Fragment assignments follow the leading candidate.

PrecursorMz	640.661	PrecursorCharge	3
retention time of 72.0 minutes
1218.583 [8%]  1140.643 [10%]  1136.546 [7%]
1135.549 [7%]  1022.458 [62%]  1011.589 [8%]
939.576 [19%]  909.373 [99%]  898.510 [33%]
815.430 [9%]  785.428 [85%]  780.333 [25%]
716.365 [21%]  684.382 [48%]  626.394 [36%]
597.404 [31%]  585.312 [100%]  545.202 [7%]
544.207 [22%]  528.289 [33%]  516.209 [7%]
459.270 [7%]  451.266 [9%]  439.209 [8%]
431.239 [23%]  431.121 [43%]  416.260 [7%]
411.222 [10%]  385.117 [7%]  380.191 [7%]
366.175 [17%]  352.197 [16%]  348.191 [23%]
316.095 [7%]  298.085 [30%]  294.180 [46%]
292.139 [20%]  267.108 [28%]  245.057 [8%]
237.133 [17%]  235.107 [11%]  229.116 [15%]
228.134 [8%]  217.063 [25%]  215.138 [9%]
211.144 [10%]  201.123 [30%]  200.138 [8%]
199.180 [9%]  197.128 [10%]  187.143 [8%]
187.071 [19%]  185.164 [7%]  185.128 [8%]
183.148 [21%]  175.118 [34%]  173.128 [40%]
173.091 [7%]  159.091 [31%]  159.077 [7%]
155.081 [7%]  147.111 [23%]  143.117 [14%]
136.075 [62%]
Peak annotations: y1 = 147.111; y2 = 294.180; y3 = 431.239; y4 = 528.289; y5 = 585.312; y6 = 684.382; y7 = 785.428; y8 = 898.510; y9 = 1011.589; y10 = 1140.643; b2 = 245.057; b3 = 316.095; b4 = 431.121; b5 = 544.207; b7 = 780.333; b8 = 909.373; b9 = 1022.458; b10 = 1135.549; b3-18 = 298.085; b11-18 = 1218.583; a2 = 217.063; a5 = 516.209; GP internal = 155.081; AD-28 internal = 159.077; TA internal = 173.091; TV-28 internal = 173.128; AD internal = 187.071; IT-28 internal = 187.143; IT-18 internal = 197.128; TV internal = 201.123; IT internal = 215.138; DL internal = 229.116; VH internal = 237.133; HE internal = 267.108; GPH internal = 292.139; VHE internal = 366.175; HEI internal = 380.191; GPHF internal = 439.209; b10 iso1 = 1136.546
Proposed sequence: C[+39.9949]TADLVHEIITVGPHFK [75%]

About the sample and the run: The sample comes from Phaeodactylum tricornutum. Experimental condition: material: cells. Proteins were digested with trypsin. Acquisition instrument: Q Exactive Plus.